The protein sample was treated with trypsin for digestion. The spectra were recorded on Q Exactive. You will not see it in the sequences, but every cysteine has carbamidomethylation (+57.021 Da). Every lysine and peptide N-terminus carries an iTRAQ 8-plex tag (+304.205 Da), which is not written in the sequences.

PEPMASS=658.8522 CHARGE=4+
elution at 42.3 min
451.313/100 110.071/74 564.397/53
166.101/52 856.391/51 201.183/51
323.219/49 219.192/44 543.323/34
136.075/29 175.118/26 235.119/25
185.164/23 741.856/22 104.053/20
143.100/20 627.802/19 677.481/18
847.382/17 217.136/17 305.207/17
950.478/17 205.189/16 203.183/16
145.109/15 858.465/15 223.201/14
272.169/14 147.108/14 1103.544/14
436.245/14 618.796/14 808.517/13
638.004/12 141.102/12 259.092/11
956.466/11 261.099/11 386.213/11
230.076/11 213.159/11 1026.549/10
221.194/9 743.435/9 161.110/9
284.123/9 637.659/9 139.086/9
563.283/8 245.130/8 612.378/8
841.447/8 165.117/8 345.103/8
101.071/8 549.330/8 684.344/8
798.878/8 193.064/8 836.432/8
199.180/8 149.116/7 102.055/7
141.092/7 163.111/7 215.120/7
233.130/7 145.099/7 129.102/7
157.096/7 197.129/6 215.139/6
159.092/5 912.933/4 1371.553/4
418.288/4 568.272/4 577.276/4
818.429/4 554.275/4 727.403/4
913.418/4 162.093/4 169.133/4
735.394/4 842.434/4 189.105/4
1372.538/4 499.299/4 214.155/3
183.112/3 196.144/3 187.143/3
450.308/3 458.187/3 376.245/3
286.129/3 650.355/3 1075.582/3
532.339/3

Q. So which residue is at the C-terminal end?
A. Lysine, written K.

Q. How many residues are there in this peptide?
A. Length: 17 residues.

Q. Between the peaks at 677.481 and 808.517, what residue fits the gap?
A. The spacing comes out at 131.036. That corresponds to methionine (M), residue mass 131.040.

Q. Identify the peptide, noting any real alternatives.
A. HPSYNSYTLDNDIMLIK
How sure: almost certain
Other contenders: nothing close

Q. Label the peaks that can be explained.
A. y1 451.31; y2 564.40; y3 677.48; y4 808.52; b7^2 577.28; b8^2 627.80; b9^2 684.34; b10^2 741.86; b11^2 798.88; b12^2 856.39; b13^2 912.93; b7-18^2 568.27; b8-18^2 618.80; b12-18^2 847.38; internal-DND 345.10; internal-LDND 458.19; imm. M 104.05; imm. H 110.07; imm. Y 136.08

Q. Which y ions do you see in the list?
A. y1, y2, y3 and y4.